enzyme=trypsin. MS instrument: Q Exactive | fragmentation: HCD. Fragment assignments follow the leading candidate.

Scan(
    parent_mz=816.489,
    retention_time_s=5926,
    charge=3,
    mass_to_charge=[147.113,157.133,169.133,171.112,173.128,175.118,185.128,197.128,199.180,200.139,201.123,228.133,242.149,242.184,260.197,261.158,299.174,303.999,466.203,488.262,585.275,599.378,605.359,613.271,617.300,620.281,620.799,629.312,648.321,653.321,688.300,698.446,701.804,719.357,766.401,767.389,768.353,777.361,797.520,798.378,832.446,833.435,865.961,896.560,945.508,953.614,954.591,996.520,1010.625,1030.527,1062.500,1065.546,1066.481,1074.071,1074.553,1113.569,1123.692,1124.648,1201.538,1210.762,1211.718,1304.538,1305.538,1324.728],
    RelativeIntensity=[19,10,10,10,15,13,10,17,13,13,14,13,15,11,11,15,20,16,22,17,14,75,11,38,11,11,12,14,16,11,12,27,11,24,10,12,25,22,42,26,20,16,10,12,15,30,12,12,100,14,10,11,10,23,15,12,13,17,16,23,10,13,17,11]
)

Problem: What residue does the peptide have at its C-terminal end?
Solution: Residue: lysine (K).

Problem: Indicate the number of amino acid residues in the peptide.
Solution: It contains 23 residues.

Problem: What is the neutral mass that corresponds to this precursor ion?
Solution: 2446.445 Da, calculated as (m/z − 1.00728) × 3.

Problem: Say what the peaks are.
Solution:
147.113,y1 +K
260.197,y2 +L
599.378,y5 +PLE
698.446,y6 +V
797.520,y7 +V
953.614,y9 +GV
1010.625,y10 +G
1123.692,y11 +I
1210.762,y12 +S
242.184,b2 +IK
1124.648,b10
1324.728,b12 +IS
228.133,IGG internal

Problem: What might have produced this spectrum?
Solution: IKPTTLQVENISIGGVVVPLELK (confident, 99%)

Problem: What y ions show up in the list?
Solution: y1, y2, y5, y6, y7, y9, y10, y11 and y12.

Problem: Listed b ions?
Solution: b2, b10 and b12.